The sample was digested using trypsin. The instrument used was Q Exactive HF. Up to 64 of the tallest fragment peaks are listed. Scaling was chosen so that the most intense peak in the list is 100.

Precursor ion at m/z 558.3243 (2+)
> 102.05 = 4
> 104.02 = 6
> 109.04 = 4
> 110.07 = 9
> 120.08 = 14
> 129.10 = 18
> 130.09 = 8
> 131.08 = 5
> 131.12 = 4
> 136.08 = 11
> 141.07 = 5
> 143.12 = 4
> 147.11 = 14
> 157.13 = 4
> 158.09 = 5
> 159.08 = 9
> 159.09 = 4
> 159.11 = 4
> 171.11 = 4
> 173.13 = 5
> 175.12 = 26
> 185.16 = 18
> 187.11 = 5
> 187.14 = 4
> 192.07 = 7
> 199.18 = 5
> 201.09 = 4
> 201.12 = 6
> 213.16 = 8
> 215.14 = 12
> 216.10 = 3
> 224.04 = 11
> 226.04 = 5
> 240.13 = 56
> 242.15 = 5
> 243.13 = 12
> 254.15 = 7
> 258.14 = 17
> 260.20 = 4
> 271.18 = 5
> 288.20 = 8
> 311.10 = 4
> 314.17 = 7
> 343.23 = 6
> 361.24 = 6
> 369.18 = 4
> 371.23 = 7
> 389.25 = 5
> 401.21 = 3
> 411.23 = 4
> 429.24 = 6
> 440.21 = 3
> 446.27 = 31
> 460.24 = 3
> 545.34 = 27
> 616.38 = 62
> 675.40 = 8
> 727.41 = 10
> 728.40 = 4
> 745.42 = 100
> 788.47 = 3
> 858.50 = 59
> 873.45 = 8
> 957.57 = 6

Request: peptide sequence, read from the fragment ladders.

At charge 2+, a precursor m/z of 558.3243 gives a neutral mass of 1114.634 Da.

y ions in order from the C-terminus, measured from water plus a proton (19.018):
y1 175.12: +156.10 = R
y2 288.20: +113.08 = L/I
y3 389.25: +101.05 = T
y4 446.27: +57.02 = G
y5 545.34: +99.07 = V
y6 616.38: +71.04 = A
y7 745.42: +129.04 = E
y8 858.50: +113.08 = L/I
y9 957.57: +99.07 = V
Gap between the last y ion and the whole peptide (MH+): 158.07 = possibly A + S, or G + T (order not shown)

Stepping through the b ions from the N-terminus, beginning from a proton (1.007):
b2 159.08: +158.07 = possibly A + S, or G + T (order not shown)
b3 258.14: +99.06 = V
b4 371.23: +113.09 = L/I

Putting the steps together: {158.07}VLEAVGTLR. This is not a full sequence. I and L are not distinguished.

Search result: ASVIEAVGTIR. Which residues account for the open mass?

- AS: calculated 158.069, observed 158.07
The peptide's calculated mass is 1114.635 Da.

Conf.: near certain
Fragment assignments: [(745.42, "y7"), (616.38, "y6"), (858.50, "y8"), (240.13, "b3-H2O"), (446.27, "y4"), (545.34, "y5"), (175.12, "y1"), (185.16, "int(VI-CO)"), (258.14, "b3"), (243.13, "int(IE)"), (215.14, "int(TI)"), (159.08, "b2"), (288.20, "y2"), (213.16, "int(VI)"), (371.23, "b4"), (314.17, "int(IEA)"), (957.57, "y9"), (343.23, "a4"), (429.24, "y4-NH3"), (131.08, "a2"), (187.11, "int(SV)"), (271.18, "y2-NH3"), (158.09, "y1-NH3"), (141.07, "b2-H2O"), (389.25, "y3"), (102.05, "immonium E"), (187.14, "int(TI-CO)"), (201.09, "int(EA)"), (159.11, "int(SV-CO)"), (171.11, "int(AV)"), (143.12, "int(AV-CO)")]